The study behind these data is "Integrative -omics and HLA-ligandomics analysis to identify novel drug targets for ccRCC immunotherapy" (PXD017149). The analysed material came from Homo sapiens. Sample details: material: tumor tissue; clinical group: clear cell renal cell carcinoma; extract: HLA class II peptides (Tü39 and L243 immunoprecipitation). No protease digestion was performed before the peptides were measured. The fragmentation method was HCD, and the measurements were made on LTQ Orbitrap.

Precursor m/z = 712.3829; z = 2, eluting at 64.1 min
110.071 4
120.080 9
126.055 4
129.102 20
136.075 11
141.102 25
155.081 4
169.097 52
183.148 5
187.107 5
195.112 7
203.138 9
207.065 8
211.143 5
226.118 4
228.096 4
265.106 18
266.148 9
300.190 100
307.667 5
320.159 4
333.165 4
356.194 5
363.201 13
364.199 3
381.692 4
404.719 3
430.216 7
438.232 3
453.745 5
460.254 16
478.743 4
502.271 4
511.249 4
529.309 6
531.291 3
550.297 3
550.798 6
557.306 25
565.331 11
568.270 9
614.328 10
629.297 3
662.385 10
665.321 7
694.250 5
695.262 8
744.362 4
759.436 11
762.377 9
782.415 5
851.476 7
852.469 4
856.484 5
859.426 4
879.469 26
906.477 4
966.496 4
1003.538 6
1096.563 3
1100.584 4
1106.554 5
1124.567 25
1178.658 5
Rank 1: ASSPPAGPPPPPAPAL (secure, 99%)
PTMs: none | Elemental formula: C66H102N16O19 | Error: +0.4 ppm | Intensity explained: 47% | Backbone bonds with an ion: 8 of 15 | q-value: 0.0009 | From protein: Mitochondrial import receptor subunit TOM40 homolog (TOMM40, O96008) | Position in protein: 7-22 | Measured neutral mass: 1422.751 Da
Annotated peaks:
203.138,y2
300.190,y3
565.331,y6
662.385,y7
759.436,y8
856.484,y9
1178.658,y13
511.249,b6
568.270,b7
665.321,b8
762.377,b9
859.426,b10
1124.567,b13
228.096,b3-H2O
744.362,b9-H2O
1106.554,b13-H2O
226.118,int PAG
266.148,int PPA
363.201,int PPPA
460.254,int PPPPA
531.291,int PPPAPA
557.306,int PPPPPA